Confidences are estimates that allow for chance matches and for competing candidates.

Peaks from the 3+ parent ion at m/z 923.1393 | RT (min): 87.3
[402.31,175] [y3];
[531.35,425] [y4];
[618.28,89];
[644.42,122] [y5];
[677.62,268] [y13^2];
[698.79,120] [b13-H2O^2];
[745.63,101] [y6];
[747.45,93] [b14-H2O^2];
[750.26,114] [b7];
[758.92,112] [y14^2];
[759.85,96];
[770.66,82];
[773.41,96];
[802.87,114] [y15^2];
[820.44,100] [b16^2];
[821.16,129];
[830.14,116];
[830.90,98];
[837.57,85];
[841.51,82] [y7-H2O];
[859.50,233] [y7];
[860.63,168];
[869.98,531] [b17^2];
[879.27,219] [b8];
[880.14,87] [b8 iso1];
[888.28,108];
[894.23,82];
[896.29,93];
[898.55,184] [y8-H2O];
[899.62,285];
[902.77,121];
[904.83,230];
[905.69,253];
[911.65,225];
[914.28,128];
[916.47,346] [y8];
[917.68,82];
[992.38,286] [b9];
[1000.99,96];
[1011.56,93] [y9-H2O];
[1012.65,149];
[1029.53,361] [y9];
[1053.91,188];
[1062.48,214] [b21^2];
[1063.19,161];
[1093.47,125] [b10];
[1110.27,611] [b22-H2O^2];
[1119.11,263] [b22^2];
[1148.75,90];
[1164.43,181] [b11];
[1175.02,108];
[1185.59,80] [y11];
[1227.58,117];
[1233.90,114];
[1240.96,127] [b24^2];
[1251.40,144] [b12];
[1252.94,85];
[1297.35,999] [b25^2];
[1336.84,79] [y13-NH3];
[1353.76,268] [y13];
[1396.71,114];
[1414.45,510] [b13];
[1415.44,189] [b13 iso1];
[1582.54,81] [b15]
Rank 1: FLEGGM[Oxidation]VEITASYPAGVIGNTLENLR (prob. 99%)
Calculated monoisotopic mass: 2766.3898 Da
Precursor error: +2.3 ppm
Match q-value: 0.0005
Precursor neutral mass: 2766.396 Da

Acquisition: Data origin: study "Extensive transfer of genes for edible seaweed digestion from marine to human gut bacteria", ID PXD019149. The sample was obtained from Bacteroides thetaiotaomicron. Sample conditions: strain: 3731. Proteins were subjected to digestion with trypsin. Data were collected with CID fragmentation on LTQ Orbitrap Classic. MS2 resolution: low (0.5 m/z tolerance).